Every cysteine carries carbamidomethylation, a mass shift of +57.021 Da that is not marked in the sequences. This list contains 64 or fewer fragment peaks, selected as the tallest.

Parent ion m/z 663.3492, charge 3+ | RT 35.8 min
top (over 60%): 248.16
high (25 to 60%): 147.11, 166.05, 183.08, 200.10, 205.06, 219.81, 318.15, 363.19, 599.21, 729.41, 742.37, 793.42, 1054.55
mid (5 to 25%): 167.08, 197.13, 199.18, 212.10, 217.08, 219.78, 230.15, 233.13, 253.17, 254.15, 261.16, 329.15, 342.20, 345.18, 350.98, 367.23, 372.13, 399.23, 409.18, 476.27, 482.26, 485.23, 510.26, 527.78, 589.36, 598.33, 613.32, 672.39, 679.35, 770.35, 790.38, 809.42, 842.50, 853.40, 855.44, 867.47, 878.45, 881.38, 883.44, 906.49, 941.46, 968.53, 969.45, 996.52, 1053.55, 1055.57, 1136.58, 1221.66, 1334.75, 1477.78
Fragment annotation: 147.11 y1 +K, 248.16 y2 +T, 363.19 y3 +D, 476.27 y4 +L, 589.36 y5 +L, 793.42 y7 +GM(ox), 906.49 y8 +L, 200.10 b2 +AQ, 329.15 b3 +E, 598.33 b5 +LR, 809.42 b7 +PN, 969.45 b8 +C, 485.23 b8^2, 230.15 y2-18, 345.18 y3-18, 672.39 y6-64, 729.41 y7-64, 842.50 y8-64, 183.08 b2-17, 941.46 a8, 318.15 int(LGM(ox)), 342.20 int(LLD), 372.13 int(PNC), 399.23 int(ELR)
Proposed sequence: AQELRPNCLLGM(ox)LLDTK (99%)
Elemental formula: C84H146N24O27S2; Cleavages seen: 12 of 16; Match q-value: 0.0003; Observed mass: 1987.026 Da; Residues whose order the peaks leave open: A1-Q2, L4-R5, P6-N7, G11-M12

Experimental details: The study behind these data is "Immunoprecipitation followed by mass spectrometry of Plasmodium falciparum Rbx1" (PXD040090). The sample material stems from Plasmodium falciparum 3D7. Interaction partners of the Plasmodium falciparum RING-box protein Rbx1 were identified by Myc-Trap immunoprecipitation from parasites episomally expressing myc-tagged PfRbx1. Wild type D10 parasites processed the same way served as the control, with three experiments each. Cleaved with trypsin. MS/MS on Q Exactive HF, fragmentation by HCD.